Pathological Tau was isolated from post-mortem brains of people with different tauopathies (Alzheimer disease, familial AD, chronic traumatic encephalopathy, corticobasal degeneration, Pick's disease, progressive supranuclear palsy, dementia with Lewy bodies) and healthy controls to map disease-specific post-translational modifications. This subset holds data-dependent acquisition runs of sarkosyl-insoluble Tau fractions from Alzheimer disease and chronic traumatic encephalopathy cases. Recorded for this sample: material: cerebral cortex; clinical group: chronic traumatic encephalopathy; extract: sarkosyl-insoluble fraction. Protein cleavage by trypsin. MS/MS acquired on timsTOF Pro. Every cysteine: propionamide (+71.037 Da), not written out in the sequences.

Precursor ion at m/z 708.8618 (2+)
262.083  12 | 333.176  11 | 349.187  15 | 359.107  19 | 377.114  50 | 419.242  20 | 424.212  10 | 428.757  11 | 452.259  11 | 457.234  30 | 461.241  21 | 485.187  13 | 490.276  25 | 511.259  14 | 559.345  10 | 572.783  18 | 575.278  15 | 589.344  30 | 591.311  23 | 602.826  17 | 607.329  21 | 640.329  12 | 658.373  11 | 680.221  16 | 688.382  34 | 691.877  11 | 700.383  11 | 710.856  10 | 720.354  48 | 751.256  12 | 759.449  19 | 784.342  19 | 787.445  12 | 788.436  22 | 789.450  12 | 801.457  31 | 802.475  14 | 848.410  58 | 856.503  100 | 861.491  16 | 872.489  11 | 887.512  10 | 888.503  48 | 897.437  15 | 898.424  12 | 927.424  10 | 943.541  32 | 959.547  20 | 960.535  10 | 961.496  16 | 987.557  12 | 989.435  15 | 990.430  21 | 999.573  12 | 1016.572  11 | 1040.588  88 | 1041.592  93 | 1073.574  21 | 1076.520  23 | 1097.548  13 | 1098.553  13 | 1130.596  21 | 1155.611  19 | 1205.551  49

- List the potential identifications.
  CSDPSPGIVAFPR, 90%

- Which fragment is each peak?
  262.083: b2
359.107: b3-H2O
377.114: b3
419.242: y3
428.757: y8^2+
490.276: y4
589.344: y5
759.449: y7
856.503: y8
927.424: b9
943.541: y9
1040.588: y10
1041.592: y10 isotope
1155.611: y11

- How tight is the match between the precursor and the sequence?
  The computed m/z is 708.8506; the error is therefore +15.7 ppm.

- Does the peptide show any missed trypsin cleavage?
  No missed sites.

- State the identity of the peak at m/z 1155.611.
  The peak at m/z 1155.611 is assigned to y11, which represents the last 11 residues (DPSPGIVAFPR), charge 1+.

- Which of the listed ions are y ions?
  y3, y4, y5, y7, y8, y9, y10 and y11.